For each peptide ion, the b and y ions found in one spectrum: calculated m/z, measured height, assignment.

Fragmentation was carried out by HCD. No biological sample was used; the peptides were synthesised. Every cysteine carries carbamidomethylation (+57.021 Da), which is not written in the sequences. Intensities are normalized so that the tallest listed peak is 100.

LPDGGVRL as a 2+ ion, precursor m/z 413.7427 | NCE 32
132.102,3[y1+] 211.144,3[b2+] 288.203,1[y2+] 326.171,1[b3+] 348.195,8[b7++] 357.201,76[y7++] 387.271,1[y3+] 444.293,4[y4+]
501.314,59[y5+] 616.341,100[y6+] 713.394,36[y7+]

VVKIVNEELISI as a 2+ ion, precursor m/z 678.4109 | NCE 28
132.102,21[y1+] 199.144,9[b2+] 219.134,100[y2+] 327.239,5[b3+] 332.218,10[y3+] 440.323,6[b4+] 456.263,14[b8++] 512.805,18[b9++]
539.392,9[b5+] 612.864,12[b11++] 782.477,6[b7+] 911.520,34[b8+] 1024.604,66[b9+] 1029.583,3[y9+] 1137.688,32[b10+] 1157.678,5[y10+]
1224.720,4[b11+]

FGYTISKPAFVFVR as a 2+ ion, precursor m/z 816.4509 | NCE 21
175.119,6[y1+] 368.160,4[b3+] 421.256,6[y3+] 469.208,11[b4+] 520.324,2[y4+] 632.874,17[y11++] 669.324,11[b6+] 714.406,11[y12++]
742.917,9[y13++] 797.419,30[b7+] 835.482,100[y7+] 963.577,20[y8+] 1050.609,56[y9+] 1163.693,10[y10+] 1264.741,3[y11+] 1457.783,6[b13+]

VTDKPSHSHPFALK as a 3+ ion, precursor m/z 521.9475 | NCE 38
147.113,79[y1+] 201.123,33[b2+] 260.197,34[y2+] 288.181,5[y5++] 331.234,27[y3+] 356.711,6[y6++] 383.198,5[b7++] 468.756,16[y8++]
478.302,20[y4+] 495.244,25[b9++] 512.272,9[y9++] 543.770,7[b10++] 560.799,51[y10++] 575.355,100[y5+] 617.304,11[b11++] 624.846,19[y11++]
652.823,17[b12++] 682.359,6[y12++] 712.414,14[y6+] 732.883,12[y13++] 765.389,7[b7+] 799.446,32[y7+] 852.421,9[b8+] 936.505,7[y8+]
989.480,13[b9+] 1023.537,13[y9+] 1120.590,35[y10+]

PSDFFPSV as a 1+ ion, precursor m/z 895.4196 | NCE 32
185.092,26[b2+] 205.118,8[y2+] 300.119,100[b3+] 302.171,58[y3+] 447.187,82[b4+] 449.239,22[y4+] 594.256,31[b5+] 691.309,6[b6+]

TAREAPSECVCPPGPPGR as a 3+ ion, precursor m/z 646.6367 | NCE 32
173.092,2[b2+] 175.119,3[y1+] 213.627,3[y4++] 290.664,16[y6++] 313.666,2[b6++] 329.193,3[y3+] 339.190,46[y7++] 357.182,1[b7++]
419.205,5[y8++] 421.704,6[b8++] 426.246,7[y4+] 458.236,1[b4+] 483.267,11[y5+] 501.719,11[b9++] 529.273,15[b5+] 551.253,4[b10++]
580.320,37[y6+] 631.269,2[b11++] 677.373,100[y7+] 713.358,6[b7+] 837.404,34[y8+] 842.400,22[b8+] 936.472,6[y9+] 1002.431,19[b9+]
1096.503,2[y10+] 1101.499,17[b10+] 1261.530,10[b11+]

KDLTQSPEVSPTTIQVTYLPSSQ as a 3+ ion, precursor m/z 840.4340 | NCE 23
147.076,35[y1+] 234.108,22[y2+] 244.129,5[b2+] 321.140,4[y3+] 357.213,2[b3+] 418.193,100[y4+] 531.277,15[y5+] 543.277,3[b10++]
673.352,9[b6+] 692.851,2[b13++] 694.341,4[y6+] 749.393,6[b14++] 795.388,8[y7+] 813.423,15[b15++] 862.957,13[b16++] 894.457,5[y8+]
899.447,6[b8+] 913.481,7[b17++] 995.012,5[b18++] 998.515,14[b9+] 1022.515,4[y9+] 1051.554,15[b19++] 1085.547,15[b10+] 1497.780,2[b14+]

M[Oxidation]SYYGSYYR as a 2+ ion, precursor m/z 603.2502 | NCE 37
175.119,26[y1+] 235.075,34[b2+] 338.182,10[y2+] 398.138,25[b3+] 501.246,6[y3+] 588.278,14[y4+] 645.299,89[y5+] 808.362,100[y6+]
971.426,36[y7+] 1058.458,19[y8+]

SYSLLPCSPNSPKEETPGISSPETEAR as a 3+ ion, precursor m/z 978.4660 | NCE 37
175.119,56[y1+] 246.156,43[y2+] 251.103,56[b2+] 338.135,44[b3+] 375.199,25[y3+] 451.219,10[b4+] 476.246,18[y4+] 572.286,10[y11++]
702.342,38[y6+] 789.374,21[y7+] 864.426,13[y16++] 876.406,59[y8+] 989.490,13[y9+] 1013.490,14[y19++] 1046.511,13[y10+] 1137.021,9[y21++]
1143.564,100[y11+] 1185.547,37[y22++] 1244.612,22[y12+] 1373.654,11[y13+] 1502.697,14[y14+] 1727.845,20[y16+] 1814.877,8[y17+]

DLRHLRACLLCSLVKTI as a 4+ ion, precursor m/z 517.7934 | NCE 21
132.102,10[y1+] 229.118,4[b2+] 233.150,4[y2+] 287.202,9[y5++] 330.718,9[y6++] 361.245,12[y3+] 379.210,15[b9+++] 410.733,19[y7++]
416.905,20[b10+++] 460.313,56[y4+] 470.248,26[b11+++] 499.259,5[b12+++] 568.311,59[b9++] 573.397,18[y5+] 624.853,100[b10++] 646.357,16[b16+++]
660.429,56[y6+] 704.869,22[b11++] 748.385,45[b12++] 804.927,9[b13++] 820.460,28[y7+]